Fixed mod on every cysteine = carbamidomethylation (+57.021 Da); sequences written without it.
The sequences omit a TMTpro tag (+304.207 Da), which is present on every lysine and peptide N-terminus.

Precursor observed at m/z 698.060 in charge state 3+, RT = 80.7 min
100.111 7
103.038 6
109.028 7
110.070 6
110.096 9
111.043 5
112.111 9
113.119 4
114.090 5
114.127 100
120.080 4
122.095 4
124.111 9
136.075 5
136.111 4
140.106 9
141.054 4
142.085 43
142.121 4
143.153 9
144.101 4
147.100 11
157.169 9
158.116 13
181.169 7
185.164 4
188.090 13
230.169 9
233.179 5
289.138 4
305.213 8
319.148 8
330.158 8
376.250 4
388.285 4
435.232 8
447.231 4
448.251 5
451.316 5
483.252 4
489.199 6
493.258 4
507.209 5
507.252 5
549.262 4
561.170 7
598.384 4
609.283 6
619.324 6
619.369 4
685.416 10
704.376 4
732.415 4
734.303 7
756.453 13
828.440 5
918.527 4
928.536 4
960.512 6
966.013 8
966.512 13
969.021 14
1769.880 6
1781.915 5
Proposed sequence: AY(ph)DKAVASFK, probability 90%
Chemical formula: C75[13C]21H154N15[15N]6O27P | Monoisotopic mass: 2091.1587 Da | Bond coverage: 7 of 9 | Source protein: Survival motor neuron protein (SMN1, Q16637) | Species: Homo sapiens | Observed mass: 2091.158 Da
Peak assignments: 120.080 = imm F, 136.075 = imm Y, 305.213 = intact tag, 376.250 = b1, 451.316 = y1, 598.384 = y2, 619.324 = b5++, 685.416 = y3, 704.376 = b7++, 734.303 = b3, 756.453 = y4

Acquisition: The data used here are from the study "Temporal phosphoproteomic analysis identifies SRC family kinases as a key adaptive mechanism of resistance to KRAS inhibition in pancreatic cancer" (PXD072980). Sample: Homo sapiens. Sample details: strain: SW1990; material: pancreatic cancer cells. Proteins were cut into peptides with trypsin. MS2 spectra: HCD, acquired on Orbitrap Exploris 480.